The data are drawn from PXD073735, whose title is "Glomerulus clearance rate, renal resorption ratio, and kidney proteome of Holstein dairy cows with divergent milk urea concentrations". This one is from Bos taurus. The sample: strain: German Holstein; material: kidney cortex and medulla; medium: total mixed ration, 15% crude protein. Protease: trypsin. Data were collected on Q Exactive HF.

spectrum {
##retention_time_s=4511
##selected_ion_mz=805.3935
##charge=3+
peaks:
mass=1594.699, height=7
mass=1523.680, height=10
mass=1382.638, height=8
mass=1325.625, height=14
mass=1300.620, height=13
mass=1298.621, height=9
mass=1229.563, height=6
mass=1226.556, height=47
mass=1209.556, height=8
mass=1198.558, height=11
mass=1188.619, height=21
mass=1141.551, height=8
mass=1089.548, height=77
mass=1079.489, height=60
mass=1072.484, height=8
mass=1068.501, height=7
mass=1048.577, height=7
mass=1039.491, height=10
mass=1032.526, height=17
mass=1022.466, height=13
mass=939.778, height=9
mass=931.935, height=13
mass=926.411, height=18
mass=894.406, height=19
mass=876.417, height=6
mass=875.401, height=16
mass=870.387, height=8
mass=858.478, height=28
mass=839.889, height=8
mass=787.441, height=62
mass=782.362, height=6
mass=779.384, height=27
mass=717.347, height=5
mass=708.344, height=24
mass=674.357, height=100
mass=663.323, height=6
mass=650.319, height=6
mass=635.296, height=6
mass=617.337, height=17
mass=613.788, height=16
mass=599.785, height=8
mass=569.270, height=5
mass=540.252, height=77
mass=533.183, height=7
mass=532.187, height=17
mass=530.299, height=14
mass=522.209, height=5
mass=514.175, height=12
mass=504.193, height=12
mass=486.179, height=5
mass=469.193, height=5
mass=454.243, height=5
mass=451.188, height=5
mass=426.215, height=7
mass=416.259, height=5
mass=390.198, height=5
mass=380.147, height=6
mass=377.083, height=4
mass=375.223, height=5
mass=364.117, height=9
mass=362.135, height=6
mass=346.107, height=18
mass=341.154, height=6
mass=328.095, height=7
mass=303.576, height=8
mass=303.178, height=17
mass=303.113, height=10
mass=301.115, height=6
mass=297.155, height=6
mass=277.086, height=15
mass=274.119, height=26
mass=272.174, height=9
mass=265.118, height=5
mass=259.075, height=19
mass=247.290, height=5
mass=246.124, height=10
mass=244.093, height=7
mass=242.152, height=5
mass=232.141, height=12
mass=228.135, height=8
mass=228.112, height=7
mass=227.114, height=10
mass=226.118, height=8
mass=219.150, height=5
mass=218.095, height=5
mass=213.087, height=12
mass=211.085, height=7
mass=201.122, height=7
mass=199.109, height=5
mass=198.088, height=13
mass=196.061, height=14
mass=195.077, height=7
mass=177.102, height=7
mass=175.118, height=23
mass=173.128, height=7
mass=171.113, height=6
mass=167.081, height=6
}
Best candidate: (+27.99)-FLHNPAADQGFVGC(+71.04)ALGSNIQR [possible, 55%]
Measured neutral mass: 2413.159 Da
Identified fragments: {"int. LG": 171.113, "y1": 175.118, "int. NI": 228.135, "int. IQ": 242.152, "int. DQ": 244.093, "int. DQG": 301.115, "int. GC(+71.04)A": 303.113, "y2": 303.178, "b7++": 390.198, "y3": 416.259, "b3": 426.215, "y4": 530.299, "b4": 540.252, "b11++": 613.788, "y5": 617.337, "b12++": 663.323, "y6": 674.357, "b6": 708.344, "b7": 779.384, "y7": 787.441, "y8": 858.478, "b8": 894.406, "b9": 1022.466, "y9": 1032.526, "b10": 1079.489, "y10": 1089.548, "y11": 1188.619, "a11": 1198.558, "b11": 1226.556, "b12": 1325.625, "b13": 1382.638}